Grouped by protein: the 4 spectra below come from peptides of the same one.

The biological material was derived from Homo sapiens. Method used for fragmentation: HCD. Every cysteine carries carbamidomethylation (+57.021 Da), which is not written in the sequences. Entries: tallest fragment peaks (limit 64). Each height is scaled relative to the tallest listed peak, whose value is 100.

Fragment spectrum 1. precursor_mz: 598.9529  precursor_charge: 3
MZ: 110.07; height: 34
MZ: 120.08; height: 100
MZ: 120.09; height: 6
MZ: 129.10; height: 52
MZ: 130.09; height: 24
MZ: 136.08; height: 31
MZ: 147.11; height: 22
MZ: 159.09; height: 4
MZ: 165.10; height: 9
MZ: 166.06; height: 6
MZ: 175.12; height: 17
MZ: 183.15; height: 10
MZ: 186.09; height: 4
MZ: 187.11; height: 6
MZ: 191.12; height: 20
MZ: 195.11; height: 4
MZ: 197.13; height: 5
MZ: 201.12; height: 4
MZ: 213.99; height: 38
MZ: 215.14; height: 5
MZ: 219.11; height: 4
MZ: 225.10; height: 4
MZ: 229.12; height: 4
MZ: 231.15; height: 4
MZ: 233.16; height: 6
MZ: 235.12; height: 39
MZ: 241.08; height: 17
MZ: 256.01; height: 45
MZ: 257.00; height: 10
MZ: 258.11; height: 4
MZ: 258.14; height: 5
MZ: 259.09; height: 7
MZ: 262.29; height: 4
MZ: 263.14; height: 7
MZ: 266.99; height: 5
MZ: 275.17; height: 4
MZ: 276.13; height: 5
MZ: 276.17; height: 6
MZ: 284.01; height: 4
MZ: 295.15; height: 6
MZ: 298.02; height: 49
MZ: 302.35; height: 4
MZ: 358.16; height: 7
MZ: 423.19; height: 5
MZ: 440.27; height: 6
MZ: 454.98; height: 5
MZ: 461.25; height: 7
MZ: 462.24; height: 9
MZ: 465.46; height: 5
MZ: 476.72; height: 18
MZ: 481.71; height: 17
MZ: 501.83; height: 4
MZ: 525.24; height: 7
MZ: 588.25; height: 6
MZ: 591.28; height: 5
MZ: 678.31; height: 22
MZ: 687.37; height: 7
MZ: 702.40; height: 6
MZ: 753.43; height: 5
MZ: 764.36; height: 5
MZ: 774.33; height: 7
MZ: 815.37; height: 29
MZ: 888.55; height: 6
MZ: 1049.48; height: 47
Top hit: FQEEVIPHHSEWEK
Confidence: 0.99
Ions assigned:
  110.07 imm. H
  120.08 imm. F
  129.10 y1-H2O
  130.09 y1-NH3
  147.11 y1
  159.09 imm. W
  258.14 y2-H2O
  276.13 b2
  358.16 internal EEV
  462.24 y3
  476.72 y7^2
  525.24 y8^2
  588.25 internal PHHSE
  591.28 y4
  678.31 y5
  774.33 internal PHHSEW
  815.37 y6
  1049.48 y8

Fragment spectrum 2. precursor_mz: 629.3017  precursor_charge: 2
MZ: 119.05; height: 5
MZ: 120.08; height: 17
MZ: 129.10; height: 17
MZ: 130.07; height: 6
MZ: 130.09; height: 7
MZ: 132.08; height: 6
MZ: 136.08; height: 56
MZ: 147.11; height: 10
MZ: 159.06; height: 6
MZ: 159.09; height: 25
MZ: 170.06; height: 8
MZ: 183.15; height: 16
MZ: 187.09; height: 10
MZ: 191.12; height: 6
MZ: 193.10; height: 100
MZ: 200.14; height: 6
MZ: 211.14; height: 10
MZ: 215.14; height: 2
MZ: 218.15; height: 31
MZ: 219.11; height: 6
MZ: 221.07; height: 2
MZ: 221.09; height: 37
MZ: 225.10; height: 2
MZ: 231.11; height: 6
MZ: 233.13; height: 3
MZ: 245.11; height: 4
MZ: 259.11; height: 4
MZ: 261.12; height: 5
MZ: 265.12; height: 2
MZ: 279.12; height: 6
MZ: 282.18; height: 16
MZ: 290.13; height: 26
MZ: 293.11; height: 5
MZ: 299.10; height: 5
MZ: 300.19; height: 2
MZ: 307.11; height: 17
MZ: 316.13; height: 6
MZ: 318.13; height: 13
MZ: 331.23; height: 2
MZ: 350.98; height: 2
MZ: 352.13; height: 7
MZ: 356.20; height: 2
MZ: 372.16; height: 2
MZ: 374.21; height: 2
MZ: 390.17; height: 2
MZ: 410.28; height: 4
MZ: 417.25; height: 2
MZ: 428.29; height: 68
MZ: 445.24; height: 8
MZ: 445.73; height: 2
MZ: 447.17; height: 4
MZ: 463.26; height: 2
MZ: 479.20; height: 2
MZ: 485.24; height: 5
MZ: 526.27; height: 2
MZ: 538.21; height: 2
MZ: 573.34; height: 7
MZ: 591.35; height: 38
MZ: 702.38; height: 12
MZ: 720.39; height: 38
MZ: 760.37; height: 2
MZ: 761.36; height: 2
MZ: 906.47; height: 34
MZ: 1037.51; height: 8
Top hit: GYMWEYPIAK
Confidence: 0.99
Ions assigned:
  129.10 y1-H2O
  130.09 y1-NH3
  136.08 imm. Y
  147.11 y1
  159.09 imm. W
  183.15 internal PI-CO
  193.10 a2
  200.14 y2-H2O
  211.14 internal PI
  218.15 y2
  221.09 b2
  233.13 internal YP-CO
  261.12 internal YP
  265.12 internal EY-CO
  282.18 internal PIA
  290.13 internal MW-CO
  293.11 internal EY
  316.13 internal WE
  318.13 internal MW
  331.23 y3
  352.13 b3
  372.16 internal EYP-H2O
  374.21 internal YPI
  390.17 internal EYP
  410.28 y4-H2O
  428.29 y4
  447.17 internal MWE
  479.20 internal WEY
  538.21 b4
  591.35 y5
  702.38 y6-H2O
  720.39 y6
  906.47 y7
  1037.51 y8

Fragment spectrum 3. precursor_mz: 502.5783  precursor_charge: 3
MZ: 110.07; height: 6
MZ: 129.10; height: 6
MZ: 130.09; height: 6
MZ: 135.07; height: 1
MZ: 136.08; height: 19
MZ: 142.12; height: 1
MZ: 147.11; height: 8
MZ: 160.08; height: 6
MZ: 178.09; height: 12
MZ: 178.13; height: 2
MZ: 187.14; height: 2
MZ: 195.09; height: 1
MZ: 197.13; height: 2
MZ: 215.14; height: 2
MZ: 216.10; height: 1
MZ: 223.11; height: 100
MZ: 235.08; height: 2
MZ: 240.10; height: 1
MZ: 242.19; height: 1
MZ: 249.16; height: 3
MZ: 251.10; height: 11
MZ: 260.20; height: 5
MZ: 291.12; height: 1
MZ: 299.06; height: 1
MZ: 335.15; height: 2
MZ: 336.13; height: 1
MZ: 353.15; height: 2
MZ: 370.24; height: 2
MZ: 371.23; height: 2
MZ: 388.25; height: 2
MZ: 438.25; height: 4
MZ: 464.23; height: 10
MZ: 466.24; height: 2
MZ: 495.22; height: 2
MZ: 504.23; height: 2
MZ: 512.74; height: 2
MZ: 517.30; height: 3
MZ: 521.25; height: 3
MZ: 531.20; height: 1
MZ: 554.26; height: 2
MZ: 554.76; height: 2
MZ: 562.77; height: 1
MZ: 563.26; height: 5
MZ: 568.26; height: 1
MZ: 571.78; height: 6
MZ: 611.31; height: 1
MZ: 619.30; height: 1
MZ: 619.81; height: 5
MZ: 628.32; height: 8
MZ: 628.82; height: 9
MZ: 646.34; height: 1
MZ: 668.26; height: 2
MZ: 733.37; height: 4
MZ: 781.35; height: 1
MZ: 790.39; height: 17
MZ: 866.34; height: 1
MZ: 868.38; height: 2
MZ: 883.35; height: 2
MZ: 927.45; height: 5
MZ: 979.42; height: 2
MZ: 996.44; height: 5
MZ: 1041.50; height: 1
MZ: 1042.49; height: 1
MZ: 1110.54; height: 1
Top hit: SYITNHGSEEQIK
Confidence: 0.99
Ions assigned:
  110.07 imm. H
  129.10 y1-H2O
  130.09 y1-NH3
  136.08 imm. Y
  147.11 y1
  187.14 internal IT-CO
  195.09 internal HG
  197.13 internal IT-H2O
  215.14 internal IT
  216.10 internal TN
  223.11 a2
  242.19 y2-H2O
  251.10 b2
  260.20 y2
  335.15 internal TNH-H2O
  353.15 internal TNH
  370.24 y3-H2O
  371.23 y3-NH3
  388.25 y3
  464.23 y8^2
  466.24 internal ITNH
  495.22 b9^2
  512.74 y9-NH3^2
  517.30 y4
  521.25 y9^2
  562.77 y10-H2O^2
  563.26 y10-NH3^2
  571.78 y10^2
  619.81 y11-NH3^2
  628.32 y11^2
  628.82 y11^2 13C
  646.34 y5
  733.37 y6
  790.39 y7
  927.45 y8
  1041.50 y9

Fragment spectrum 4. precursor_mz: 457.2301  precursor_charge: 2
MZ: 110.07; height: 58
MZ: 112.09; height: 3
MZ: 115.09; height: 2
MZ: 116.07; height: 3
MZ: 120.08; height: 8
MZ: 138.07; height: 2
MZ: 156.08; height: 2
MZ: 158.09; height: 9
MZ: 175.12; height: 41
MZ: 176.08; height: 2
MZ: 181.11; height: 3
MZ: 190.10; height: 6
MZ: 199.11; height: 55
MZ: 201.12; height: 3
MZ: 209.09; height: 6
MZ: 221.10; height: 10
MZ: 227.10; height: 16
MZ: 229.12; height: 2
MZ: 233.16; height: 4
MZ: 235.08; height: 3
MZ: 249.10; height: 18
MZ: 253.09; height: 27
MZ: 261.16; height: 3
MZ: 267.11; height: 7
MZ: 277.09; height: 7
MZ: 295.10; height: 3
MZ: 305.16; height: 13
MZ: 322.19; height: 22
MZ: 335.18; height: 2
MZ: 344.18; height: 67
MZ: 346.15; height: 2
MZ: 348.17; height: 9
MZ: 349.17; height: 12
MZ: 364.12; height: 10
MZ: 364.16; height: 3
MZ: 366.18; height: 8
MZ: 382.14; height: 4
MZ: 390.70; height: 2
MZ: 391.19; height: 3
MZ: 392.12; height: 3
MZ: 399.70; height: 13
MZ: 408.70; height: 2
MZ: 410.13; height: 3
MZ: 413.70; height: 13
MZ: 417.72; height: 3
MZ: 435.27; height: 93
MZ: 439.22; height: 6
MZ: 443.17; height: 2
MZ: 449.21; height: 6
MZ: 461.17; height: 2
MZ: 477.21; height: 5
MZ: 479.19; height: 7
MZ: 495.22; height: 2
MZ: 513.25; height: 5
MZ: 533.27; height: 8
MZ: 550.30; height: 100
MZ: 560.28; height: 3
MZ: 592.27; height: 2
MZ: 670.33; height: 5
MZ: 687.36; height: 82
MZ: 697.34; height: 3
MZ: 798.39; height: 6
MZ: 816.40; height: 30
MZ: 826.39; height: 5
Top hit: PEHDIFR
Confidence: 0.99
Ions assigned:
  110.07 imm. H
  112.09 imm. R-NH3
  120.08 imm. F
  158.09 y1-NH3
  175.12 y1
  199.11 a2
  201.12 internal DI-CO
  209.09 b2-H2O
  227.10 b2
  229.12 internal DI
  233.16 internal IF-CO
  249.10 internal EH-H2O
  253.09 internal HD
  261.16 internal IF
  267.11 internal EH
  305.16 y2-NH3
  322.19 y2
  335.18 y5-H2O^2
  344.18 y5^2
  346.15 b3-H2O
  364.12 internal EHD-H2O
  364.16 b3
  366.18 internal HDI
  382.14 internal EHD
  399.70 y6-H2O^2
  408.70 y6^2
  435.27 y3
  461.17 b4-H2O
  479.19 b4
  495.22 internal EHDI
  513.25 internal HDIF
  533.27 y4-NH3
  550.30 y4
  592.27 b5
  670.33 y5-NH3
  687.36 y5
  798.39 y6-H2O
  816.40 y6

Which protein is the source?
Long-chain specific acyl-CoA dehydrogenase, mitochondrial (ACADL, P28330).

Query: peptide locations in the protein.
PEHDIFR (55-61), FQEEVIPHHSEWEK (68-81), SYITNHGSEEQIK (143-155), GYMWEYPIAK (391-400).

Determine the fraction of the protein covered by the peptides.
Of 430 residues, they cover 44 (10%).